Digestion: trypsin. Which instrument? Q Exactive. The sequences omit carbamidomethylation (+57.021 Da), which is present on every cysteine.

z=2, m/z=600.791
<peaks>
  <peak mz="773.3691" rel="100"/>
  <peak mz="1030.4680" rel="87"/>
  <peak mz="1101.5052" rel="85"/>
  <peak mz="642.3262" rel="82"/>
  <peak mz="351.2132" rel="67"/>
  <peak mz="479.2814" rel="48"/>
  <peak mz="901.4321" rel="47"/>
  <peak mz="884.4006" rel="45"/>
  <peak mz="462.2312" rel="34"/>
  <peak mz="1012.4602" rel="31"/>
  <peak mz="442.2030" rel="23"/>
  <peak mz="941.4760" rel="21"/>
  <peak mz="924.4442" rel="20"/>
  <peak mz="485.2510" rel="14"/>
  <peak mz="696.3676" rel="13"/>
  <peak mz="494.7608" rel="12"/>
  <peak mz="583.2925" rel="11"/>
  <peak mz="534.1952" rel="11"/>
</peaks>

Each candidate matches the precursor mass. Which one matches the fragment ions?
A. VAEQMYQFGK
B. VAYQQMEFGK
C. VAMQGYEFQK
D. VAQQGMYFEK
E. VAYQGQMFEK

Option A, VAEQMYQFGK. How many b and y ions match? 5 for A, 3 for B, 2 for C, 2 for D and 3 for E.

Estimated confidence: confident
Fragment matches: 642.3262 -> y5 | 773.3691 -> y6 +M | 901.4321 -> y7 +Q | 1030.4680 -> y8 +E | 1101.5052 -> y9 +A | 462.2312 -> y4-NH3 | 884.4006 -> y7-NH3 | 1012.4602 -> y8-H2O